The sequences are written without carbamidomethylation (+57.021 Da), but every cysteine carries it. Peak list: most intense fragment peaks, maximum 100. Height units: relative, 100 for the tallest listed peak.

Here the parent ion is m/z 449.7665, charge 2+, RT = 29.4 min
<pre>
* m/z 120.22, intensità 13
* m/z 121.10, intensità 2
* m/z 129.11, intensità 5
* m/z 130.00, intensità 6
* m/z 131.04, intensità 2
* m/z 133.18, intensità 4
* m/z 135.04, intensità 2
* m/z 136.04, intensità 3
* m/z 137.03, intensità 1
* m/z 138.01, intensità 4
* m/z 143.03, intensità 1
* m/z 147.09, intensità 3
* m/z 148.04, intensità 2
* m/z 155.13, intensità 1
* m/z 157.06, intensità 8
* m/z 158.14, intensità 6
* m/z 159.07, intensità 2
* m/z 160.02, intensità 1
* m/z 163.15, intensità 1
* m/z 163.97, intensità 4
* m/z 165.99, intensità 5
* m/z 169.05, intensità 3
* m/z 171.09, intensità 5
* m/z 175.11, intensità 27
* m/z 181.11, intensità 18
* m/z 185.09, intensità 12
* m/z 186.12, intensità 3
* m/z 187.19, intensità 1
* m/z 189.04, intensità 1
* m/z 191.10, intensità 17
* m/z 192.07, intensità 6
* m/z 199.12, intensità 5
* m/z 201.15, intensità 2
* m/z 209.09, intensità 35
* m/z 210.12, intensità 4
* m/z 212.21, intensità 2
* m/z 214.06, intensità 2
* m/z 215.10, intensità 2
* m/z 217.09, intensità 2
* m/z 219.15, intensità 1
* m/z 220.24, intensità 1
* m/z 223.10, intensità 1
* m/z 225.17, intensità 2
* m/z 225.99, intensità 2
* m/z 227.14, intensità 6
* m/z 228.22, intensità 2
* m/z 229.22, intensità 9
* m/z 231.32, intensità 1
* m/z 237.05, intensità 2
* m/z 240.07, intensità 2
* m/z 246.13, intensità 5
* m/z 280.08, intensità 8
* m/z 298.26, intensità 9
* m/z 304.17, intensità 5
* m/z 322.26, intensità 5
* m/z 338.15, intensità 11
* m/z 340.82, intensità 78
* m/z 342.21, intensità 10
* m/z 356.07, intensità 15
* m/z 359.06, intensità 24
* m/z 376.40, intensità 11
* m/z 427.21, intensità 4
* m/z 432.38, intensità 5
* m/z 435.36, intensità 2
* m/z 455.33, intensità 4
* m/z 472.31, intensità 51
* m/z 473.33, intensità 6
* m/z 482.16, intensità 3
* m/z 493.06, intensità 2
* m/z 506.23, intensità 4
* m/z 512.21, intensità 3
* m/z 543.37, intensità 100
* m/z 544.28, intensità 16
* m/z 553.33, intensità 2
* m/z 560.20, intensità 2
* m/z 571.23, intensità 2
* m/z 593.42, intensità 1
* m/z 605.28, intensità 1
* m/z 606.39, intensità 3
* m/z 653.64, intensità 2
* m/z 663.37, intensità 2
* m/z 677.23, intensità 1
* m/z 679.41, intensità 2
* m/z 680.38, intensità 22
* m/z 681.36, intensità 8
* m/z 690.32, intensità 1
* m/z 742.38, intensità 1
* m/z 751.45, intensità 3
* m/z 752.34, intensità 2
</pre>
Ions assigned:
y1 +R	175.11
y2 +A	246.13
y4 +LL	472.31
y5 +A	543.37
y6 +H	680.38
y6++	340.82
y7 +A	751.45
y7++	376.40
b3 +FAH	356.07
b4 +A	427.21
y1-H2O	157.06
y3-NH3	342.21
y4-NH3	455.33
y6-NH3	663.37
b2-H2O	201.15
b3-H2O	338.15
a2	191.10
y4 13C	473.33
y5 13C	544.28
y6 13C	681.36
y7 13C	752.34
Best candidate: FAHALLAR 99%
Modified residues: none
Molecular formula: C42H67N13O9
Calculated mass: 897.5185 Da
Matched intensity: 58%
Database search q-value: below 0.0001
Precursor neutral mass: 897.518 Da

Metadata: Sampled organism(s): Mycolicibacterium smegmatis. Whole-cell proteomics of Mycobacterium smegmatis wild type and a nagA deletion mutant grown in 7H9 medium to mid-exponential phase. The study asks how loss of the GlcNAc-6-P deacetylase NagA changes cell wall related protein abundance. Protease used: trypsin. Mass spectrometer: Orbitrap Fusion. Fragments were measured at unit resolution, so match them within 0.5 m/z.